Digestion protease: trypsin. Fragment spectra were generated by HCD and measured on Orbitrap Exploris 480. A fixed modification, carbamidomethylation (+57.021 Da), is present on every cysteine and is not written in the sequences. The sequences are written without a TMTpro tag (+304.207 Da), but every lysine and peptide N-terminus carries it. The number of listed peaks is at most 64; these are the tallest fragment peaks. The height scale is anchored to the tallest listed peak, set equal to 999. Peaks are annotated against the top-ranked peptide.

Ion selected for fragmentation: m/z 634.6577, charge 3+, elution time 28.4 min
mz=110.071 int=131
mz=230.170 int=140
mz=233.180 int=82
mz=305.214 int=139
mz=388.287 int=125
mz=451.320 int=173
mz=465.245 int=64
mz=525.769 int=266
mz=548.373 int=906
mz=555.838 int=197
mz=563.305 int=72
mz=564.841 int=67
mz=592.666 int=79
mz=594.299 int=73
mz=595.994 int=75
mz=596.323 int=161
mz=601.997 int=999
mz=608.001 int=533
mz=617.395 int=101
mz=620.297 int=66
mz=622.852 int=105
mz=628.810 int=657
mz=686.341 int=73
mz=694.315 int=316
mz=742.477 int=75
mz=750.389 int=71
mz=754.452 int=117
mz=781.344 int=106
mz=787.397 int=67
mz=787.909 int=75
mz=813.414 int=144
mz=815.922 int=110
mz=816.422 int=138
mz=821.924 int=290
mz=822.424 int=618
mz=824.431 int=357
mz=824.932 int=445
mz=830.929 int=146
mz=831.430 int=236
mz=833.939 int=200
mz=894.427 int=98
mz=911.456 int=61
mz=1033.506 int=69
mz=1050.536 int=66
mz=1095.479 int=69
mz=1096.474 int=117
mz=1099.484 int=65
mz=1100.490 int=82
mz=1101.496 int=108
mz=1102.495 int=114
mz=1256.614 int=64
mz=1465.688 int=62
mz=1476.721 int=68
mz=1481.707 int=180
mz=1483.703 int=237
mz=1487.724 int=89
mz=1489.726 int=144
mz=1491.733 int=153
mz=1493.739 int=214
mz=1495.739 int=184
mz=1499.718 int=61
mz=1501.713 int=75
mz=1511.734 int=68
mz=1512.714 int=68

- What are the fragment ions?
  451.32,y1+
548.37,y2+
465.25,b1+
694.32,b3+
781.34,b4+
894.43,b5+
1050.54,b6+
525.77,b6++
594.30,b7++
617.40,y3-H3PO4+
754.45,y4-H3PO4+
555.84,y7-H3PO4++
1033.51,b6-NH3+
1256.61,b8-H3PO4+
628.81,b8-H3PO4++
602.00,precursor-H3PO4+++
110.07,Imm-H
305.21,tag ion

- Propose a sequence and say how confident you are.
  CNDSLRHS[Phospho]PK (firm)